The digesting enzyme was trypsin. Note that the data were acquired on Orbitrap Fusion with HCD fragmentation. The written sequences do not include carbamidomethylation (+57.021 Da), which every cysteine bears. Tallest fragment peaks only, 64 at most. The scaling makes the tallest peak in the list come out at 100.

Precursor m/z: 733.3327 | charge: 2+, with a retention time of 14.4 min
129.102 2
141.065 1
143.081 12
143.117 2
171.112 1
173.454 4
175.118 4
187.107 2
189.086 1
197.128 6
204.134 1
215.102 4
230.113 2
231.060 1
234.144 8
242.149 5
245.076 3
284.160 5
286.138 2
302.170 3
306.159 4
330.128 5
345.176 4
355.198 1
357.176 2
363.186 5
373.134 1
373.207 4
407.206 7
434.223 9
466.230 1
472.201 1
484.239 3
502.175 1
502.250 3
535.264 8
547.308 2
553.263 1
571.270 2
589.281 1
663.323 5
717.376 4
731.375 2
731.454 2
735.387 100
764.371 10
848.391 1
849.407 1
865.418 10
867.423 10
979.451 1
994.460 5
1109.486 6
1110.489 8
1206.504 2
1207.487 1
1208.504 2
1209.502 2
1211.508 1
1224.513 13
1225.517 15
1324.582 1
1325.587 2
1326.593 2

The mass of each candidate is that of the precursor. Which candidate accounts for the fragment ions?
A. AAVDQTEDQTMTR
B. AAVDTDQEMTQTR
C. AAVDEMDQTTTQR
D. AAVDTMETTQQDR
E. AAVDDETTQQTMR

E
Totals of matched b and y ions: 7 for A, 6 for B, 7 for C, 6 for D and 14 for E.

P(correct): 0.99
Ion assignments:
143.081	b2
175.118	y1
242.149	b3
286.138	int AVD
306.159	y2
330.128	int VDD
357.176	b4
407.206	y3
472.201	b5
535.264	y4
663.323	y5
764.371	y6
848.391	y7-NH3
865.418	y7
994.460	y8
1109.486	y9
1110.489	y9 M+1
1206.504	y10-H2O
1207.487	y10-NH3
1224.513	y10
1225.517	y10 M+1